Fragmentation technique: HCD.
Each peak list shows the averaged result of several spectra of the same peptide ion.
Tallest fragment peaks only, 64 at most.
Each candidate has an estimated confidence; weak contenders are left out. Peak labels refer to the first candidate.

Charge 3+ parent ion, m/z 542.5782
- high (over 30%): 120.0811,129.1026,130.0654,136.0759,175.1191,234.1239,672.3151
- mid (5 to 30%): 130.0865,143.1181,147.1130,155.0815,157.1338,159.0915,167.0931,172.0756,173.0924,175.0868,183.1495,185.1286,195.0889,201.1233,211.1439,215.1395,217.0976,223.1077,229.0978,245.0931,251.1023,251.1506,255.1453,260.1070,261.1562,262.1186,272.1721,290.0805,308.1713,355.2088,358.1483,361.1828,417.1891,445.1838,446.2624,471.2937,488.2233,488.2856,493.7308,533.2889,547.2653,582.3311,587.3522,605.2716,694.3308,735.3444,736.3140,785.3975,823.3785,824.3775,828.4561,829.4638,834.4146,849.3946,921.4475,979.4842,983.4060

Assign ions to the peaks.
y1 +R (175.12), y2 +P (272.17), y5 +GEM(+15.99) (605.27), y6 +M (736.31), y7 +L (849.39), y8++ +H (493.73), b2 +NF (262.12), y2-NH3 (255.15), y3-CH4SO (355.21), y6-CH4SO (672.32), y7-CH4SO (785.40), y9-CH4SO (979.48), b2-NH3 (245.09), a2 (234.12), internal GHL (308.17), internal YGH (358.15), internal SYGH (445.18), imm F (120.08), imm Y (136.08)

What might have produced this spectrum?
NFASYGHLMGEM(+15.99)PR
Est. probability: 95%

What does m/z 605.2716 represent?
mz=605.2716; ion=y5; description=the last 5 residues (GEMPR), charge 1+

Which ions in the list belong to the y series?
y1, y2, y5, y6, y7 and y8.